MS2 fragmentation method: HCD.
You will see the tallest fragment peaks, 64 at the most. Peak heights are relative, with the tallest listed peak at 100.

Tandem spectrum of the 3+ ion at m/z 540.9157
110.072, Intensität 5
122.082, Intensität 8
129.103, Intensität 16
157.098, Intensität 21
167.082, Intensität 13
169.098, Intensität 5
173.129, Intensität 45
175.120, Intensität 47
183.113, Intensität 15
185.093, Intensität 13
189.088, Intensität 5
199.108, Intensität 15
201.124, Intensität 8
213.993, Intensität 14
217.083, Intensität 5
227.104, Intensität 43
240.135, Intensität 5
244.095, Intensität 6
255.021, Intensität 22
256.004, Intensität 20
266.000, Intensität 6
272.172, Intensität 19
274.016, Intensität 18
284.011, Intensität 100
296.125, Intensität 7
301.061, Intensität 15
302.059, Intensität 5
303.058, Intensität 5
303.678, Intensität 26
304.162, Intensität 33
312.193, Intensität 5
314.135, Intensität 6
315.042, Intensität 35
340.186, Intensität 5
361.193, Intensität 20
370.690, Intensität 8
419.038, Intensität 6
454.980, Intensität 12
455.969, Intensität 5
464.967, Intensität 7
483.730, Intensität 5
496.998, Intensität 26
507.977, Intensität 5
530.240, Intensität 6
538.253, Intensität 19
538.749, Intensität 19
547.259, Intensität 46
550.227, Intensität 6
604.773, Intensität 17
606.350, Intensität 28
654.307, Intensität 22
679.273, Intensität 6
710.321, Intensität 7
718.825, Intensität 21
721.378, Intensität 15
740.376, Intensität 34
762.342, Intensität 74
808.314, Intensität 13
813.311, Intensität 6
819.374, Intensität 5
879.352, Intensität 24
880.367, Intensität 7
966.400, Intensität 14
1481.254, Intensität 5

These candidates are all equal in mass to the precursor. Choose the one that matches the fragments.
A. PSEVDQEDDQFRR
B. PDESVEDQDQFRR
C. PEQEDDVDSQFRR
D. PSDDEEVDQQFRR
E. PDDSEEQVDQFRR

Select A (PSEVDQEDDQFRR). Matched b and y ions per candidate: 12 for A, 7 for B, 6 for C, 6 for D and 6 for E.

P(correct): 0.99
Annotated peaks: 762.342 (y12++); 175.120 (y1+); 547.259 (y8++); 606.350 (y4+); 303.678 (y4++); 654.307 (y10++); 718.825 (y11++); 157.098 (a2+); 361.193 (y5++); 538.749 (y8-NH3++); 538.253 (y8-H2O++); 604.773 (y9++); 721.378 (y5+); 167.082 (b2-H2O+); 185.093 (b2+); 296.125 (b3-H2O+); 710.321 (y11-NH3++); 314.135 (b3+); 819.374 (y6-NH3+)